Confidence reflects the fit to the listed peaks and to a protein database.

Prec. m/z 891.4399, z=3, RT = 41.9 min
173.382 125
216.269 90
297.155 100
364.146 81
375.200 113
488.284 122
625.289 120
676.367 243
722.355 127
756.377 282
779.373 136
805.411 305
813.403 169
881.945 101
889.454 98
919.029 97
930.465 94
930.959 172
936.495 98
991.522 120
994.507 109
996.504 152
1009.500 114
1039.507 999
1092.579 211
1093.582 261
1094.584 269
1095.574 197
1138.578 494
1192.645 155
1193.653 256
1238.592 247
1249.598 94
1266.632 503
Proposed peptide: GLVQ[+0.9840]Q[+0.9840]DLGPVDNPAQVFSETSLEAR - 0.90
Formula: C115H182N30O43
Calculated monoisotopic mass: 2671.2977 Da
Precursor error: +0.1 ppm
Share of listed intensity explained: 62%
Backbone bonds with an ion: 11 of 24
Protein match: Molybdate ABC transporter periplasmic substrate-binding protein (FEAC_29540, A0A0D8FQA8)
Protein's organism: Ferrimicrobium acidiphilum
Explained peaks:
m/z 297.155: int. PAQ
m/z 375.200: y3
m/z 488.284: y4
m/z 625.289: b6-H2O
m/z 676.367: y6
m/z 756.377: b7
m/z 805.411: y7
m/z 813.403: b8
m/z 881.945: y16++
m/z 930.465: y17++
m/z 930.959: y17++ M+1
m/z 991.522: b10-H2O
m/z 1039.507: y9
m/z 1138.578: y10
m/z 1238.592: b12
m/z 1249.598: y11-NH3
m/z 1266.632: y11

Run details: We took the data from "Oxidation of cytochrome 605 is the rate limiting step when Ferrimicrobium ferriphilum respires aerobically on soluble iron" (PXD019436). The biological source of the sample is Ferrimicrobium acidiphilum DSM 19497. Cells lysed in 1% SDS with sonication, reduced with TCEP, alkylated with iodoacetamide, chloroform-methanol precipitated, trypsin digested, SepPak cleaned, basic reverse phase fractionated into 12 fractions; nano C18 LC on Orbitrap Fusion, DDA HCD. Experimental condition: strain: DSM 19497; material: cells. Cleaved with trypsin. Peptides were fragmented with HCD and the spectra were recorded on Orbitrap Fusion.